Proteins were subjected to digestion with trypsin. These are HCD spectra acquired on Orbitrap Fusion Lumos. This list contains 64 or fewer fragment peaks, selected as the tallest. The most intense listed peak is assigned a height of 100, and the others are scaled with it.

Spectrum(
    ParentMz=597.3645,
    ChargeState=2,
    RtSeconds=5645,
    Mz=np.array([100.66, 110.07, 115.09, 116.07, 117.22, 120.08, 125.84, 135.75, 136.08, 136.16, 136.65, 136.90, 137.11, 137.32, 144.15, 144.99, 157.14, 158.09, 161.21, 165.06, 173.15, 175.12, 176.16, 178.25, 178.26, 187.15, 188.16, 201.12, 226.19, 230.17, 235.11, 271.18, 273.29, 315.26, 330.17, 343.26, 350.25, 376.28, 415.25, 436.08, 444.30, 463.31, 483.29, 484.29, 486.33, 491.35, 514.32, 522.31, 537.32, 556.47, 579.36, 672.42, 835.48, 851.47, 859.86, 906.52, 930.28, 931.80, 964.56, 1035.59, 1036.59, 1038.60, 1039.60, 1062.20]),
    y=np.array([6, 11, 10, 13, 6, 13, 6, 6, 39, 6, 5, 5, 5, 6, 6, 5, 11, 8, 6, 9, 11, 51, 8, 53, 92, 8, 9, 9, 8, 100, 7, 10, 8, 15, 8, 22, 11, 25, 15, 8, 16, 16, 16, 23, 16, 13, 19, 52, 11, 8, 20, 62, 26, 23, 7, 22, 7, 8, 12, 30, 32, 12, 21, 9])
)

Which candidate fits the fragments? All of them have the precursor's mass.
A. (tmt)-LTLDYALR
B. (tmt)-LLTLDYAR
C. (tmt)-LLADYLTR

It is A, (tmt)-LTLDYALR. b and y ions that find a matching peak: 8 for A, 3 for B and 3 for C.

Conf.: 98%
What each peak is:
m/z 230.17: cleaved tag
m/z 672.42: b4
m/z 522.31: y4
m/z 175.12: y1
m/z 136.08: imm. Y
m/z 835.48: b5
m/z 851.47: y7
m/z 906.52: b6
m/z 343.26: b1
m/z 444.30: b2
m/z 315.26: a1
m/z 271.18: y2-NH3
m/z 158.09: y1-NH3
m/z 330.17: int. TLD